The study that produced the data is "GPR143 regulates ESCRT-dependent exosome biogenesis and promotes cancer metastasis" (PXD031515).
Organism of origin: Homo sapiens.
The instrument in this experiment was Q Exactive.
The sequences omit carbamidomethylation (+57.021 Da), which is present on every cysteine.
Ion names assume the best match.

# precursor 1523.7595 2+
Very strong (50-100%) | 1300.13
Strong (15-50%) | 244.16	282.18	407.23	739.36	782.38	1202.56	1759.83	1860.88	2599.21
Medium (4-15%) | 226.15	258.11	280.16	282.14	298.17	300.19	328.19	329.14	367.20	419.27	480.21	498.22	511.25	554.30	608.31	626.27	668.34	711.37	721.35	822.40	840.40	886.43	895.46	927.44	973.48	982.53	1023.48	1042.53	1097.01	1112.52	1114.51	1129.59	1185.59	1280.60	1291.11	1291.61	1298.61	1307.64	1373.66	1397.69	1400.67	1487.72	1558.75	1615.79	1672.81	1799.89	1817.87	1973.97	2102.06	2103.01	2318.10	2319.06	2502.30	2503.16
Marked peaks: no ion series assigned
Best candidate: no confident match